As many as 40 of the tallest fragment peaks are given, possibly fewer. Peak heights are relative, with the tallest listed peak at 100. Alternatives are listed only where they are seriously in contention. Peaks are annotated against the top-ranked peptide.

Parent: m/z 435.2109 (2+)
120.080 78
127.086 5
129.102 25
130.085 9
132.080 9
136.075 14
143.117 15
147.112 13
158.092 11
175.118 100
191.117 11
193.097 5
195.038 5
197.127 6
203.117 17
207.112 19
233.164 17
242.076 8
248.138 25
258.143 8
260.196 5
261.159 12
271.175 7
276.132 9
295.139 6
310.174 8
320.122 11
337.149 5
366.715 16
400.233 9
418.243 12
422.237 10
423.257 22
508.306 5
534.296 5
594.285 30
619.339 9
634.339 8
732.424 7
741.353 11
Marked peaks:
ion	m/z
y1	147.112
y3	422.237
y5	594.285
y6	741.353
b2	276.132
y1-H2O	129.102
y1-NH3	130.085
y2-NH3	258.143
a2	248.138
FGD internal	320.122
immonium F	120.080
Proposed peptide: [Carbamidomethyl]-AFGDFQK, probability 0.85
Mods: carbamidomethylation on the N-terminus | Molecular formula: C40H56N10O12 | Calculated monoisotopic mass: 868.4079 Da | Share of listed intensity explained: 38% | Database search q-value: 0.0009 | Observed mass: 868.407 Da

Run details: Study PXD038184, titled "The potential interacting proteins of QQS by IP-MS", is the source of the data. Sampled organism(s): Arabidopsis thaliana. Digestion was done with trypsin. Peptides were fragmented with HCD and the spectra were recorded on LTQ.